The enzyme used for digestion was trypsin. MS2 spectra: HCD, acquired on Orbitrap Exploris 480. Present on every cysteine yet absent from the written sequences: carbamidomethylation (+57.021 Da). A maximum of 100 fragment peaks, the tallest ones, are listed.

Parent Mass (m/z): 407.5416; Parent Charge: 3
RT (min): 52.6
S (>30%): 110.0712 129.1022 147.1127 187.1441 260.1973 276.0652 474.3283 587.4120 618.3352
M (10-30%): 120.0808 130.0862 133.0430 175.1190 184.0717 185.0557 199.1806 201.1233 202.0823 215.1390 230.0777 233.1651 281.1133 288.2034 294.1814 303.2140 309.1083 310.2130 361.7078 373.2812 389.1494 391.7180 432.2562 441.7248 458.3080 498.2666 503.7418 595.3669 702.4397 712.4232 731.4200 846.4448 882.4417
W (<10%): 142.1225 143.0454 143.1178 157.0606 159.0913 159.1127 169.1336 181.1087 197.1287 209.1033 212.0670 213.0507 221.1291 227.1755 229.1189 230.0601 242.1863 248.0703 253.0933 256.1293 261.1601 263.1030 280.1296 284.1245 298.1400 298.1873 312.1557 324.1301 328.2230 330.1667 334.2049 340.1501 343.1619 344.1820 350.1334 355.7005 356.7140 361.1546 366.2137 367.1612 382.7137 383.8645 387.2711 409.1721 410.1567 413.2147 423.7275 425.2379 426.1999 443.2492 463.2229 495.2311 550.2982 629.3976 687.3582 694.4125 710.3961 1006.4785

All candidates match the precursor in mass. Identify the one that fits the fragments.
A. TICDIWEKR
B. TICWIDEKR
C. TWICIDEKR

Choice A, TICDIWEKR.

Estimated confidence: very strong, 99%
Marked peaks: 133.0430: Imm-C(cam), 159.0913: Imm-W, 175.1190: y1, 187.1441: a2, 197.1287: b2-18, 215.1390: b2, 303.2140: y2, 366.2137: y5^2, 389.1494: internal ICD, 423.7275: y6^2, 432.2562: y3, 495.2311: y7-17^2, 503.7418: y7^2, 618.3352: y4, 731.4200: y5, 846.4448: y6, 1006.4785: y7